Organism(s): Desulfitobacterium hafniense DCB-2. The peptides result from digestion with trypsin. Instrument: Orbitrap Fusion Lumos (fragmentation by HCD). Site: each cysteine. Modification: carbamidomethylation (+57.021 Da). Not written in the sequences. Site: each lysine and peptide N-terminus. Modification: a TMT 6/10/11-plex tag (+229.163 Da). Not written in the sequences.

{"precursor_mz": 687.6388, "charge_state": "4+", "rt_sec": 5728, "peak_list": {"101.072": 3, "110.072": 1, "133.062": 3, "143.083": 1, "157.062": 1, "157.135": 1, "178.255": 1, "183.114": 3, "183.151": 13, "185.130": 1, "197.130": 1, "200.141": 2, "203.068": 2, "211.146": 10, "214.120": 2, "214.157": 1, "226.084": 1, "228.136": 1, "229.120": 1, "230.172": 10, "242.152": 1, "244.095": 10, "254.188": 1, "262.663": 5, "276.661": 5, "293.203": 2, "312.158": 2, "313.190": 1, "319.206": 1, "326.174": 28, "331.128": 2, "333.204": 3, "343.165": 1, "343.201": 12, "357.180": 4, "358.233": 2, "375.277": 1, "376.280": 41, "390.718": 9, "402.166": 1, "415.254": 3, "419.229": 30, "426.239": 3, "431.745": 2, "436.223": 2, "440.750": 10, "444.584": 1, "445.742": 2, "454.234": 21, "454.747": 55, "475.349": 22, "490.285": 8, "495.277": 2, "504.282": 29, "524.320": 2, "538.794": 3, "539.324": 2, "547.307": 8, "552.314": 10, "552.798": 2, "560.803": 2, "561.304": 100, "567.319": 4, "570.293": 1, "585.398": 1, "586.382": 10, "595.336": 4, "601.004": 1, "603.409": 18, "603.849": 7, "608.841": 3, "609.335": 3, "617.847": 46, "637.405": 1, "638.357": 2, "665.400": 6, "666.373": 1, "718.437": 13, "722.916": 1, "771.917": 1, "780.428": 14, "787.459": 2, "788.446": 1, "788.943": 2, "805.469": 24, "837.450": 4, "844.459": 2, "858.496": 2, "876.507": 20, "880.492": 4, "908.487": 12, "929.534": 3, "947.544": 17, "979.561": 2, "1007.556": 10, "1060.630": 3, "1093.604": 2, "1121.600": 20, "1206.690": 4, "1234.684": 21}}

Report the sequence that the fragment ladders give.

Precursor neutral mass is 2746.526 Da (m/z 687.6388, charge state 4+).

The y series goes from the C-terminus, and its starting value is water plus a proton (19.018):
y1 376.280: +357.262 = K(+229.16)
y2 475.349: +99.069 = V
y3 603.409: +128.060 = Q
y4 718.437: +115.028 = D
y5 805.469: +87.032 = S
y6 876.507: +71.038 = A
y7 947.544: +71.037 = A
y8 1060.630: +113.086 = L/I
Subtracting the last y ion from MH+: 1686.90 = a gap, left open

Series: b; read from: N-terminus; start: a proton (1.007):
b1 358.233: +357.226 = Q with the terminal +229.16
b2 415.254: +57.021 = G
b3 552.314: +137.060 = H
b4 665.400: +113.086 = L/I
b5 780.428: +115.028 = D
b6 837.450: +57.022 = G
b7 908.487: +71.037 = A
b8 1007.556: +99.069 = V
b9 1121.600: +114.044 = N
b10 1234.684: +113.084 = L/I

b 1234.684 plus y 1060.630 differs from the neutral mass plus two protons by 453.23 = a gap, left open

What the steps support is QGHLDGAVNL[gap 453.23]LAASDQVK; they leave the rest open. I and L are not distinguished.

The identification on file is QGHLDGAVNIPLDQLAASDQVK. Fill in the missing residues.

The gap of 453.23 is PLDQ, calculated 453.222.
The whole peptide comes to 2746.502 Da, against 2746.526 measured.

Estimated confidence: 99%
Peak identities: 101.072 (Q immonium), 110.072 (H immonium), 143.083 (internal AA), 157.135 (internal LA-CO), 183.151 (internal IP-CO), 185.130 (internal LA), 200.141 (internal NI-CO), 203.068 (internal SD), 211.146 (internal IP), 214.120 (internal VN), 214.157 (internal QL-CO), 228.136 (internal NI), 229.120 (internal LD), 230.172 (tag ion), 242.152 (internal QL), 244.095 (internal DQ), 276.661 (b3^2), 313.190 (internal QLA), 326.174 (internal PLD), 331.128 (internal SDQ), 333.204 (b4^2), 343.165 (internal DQV), 343.201 (internal LAAS), 357.180 (internal LDQ), 358.233 (b1), 376.280 (y1), 390.718 (b5^2), 402.166 (internal ASDQ), 415.254 (b2), 419.229 (b6^2), 445.742 (b7-H2O^2), 454.234 (internal PLDQ), 454.747 (b7^2), 475.349 (y2), 495.277 (b8-H2O^2), 504.282 (b8^2), 524.320 (a3), 552.314 (b3), 561.304 (b9^2), 567.319 (internal PLDQL), 585.398 (y3-H2O), 586.382 (y3-NH3), 603.409 (y3), 608.841 (b10-H2O^2), 609.335 (b10-NH3^2), 617.847 (b10^2), 637.405 (a4), 638.357 (internal PLDQLA), 665.400 (b4), 666.373 (b11^2), 718.437 (y4), 722.916 (b12^2), 771.917 (b13-NH3^2), 780.428 (b5), 787.459 (y5-H2O), 788.446 (y5-NH3), 805.469 (y5), 837.450 (b6), 844.459 (b14^2), 858.496 (y6-H2O), 876.507 (y6), 880.492 (a7), 908.487 (b7), 929.534 (y7-H2O), 947.544 (y7), 979.561 (a8), 1007.556 (b8), 1060.630 (y8), 1093.604 (a9), 1121.600 (b9), 1206.690 (a10), 1234.684 (b10)